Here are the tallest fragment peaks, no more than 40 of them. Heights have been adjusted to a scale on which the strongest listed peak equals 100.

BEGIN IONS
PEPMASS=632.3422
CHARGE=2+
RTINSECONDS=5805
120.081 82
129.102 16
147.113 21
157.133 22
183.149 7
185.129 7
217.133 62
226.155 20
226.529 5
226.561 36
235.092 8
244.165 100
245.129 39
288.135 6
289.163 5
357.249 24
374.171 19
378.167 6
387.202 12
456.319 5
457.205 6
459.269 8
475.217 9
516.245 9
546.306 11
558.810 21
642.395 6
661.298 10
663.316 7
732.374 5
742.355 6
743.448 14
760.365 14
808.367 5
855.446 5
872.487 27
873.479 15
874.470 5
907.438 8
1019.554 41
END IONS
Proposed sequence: FPFETWVLPK
Reliability: firm, 99%
Mods: none; Formula: C65H90N12O14; Calculated mass: 1262.6699 Da; Matched intensity: 78%; Bond coverage: 9 of 9; Source protein: Galactose-1-phosphate uridylyltransferase (galT, A0ABX5QPN1); Location: 228-237
Peak identities:
F immonium	120.081
y1-H2O+	129.102
y1+	147.113
a2+	217.133
y2-H2O+	226.155
y2+	244.165
b2+	245.129
internal TW	288.135
y3+	357.249
internal PFE	374.171
internal FET	378.167
internal TWV	387.202
y4+	456.319
internal PFET	475.217
internal ETWV	516.245
y9++	558.810
y5+	642.395
internal PFETW	661.298
y6+	743.448
internal PFETWV	760.365
b6+	808.367
y7+	872.487
b7+	907.438
y8+	1019.554

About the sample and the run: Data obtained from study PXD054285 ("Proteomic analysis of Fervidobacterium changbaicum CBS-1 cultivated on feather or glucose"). Source species: Fervidobacterium changbaicum. The proteins underwent trypsin digestion. Instrument: Orbitrap Exploris 480.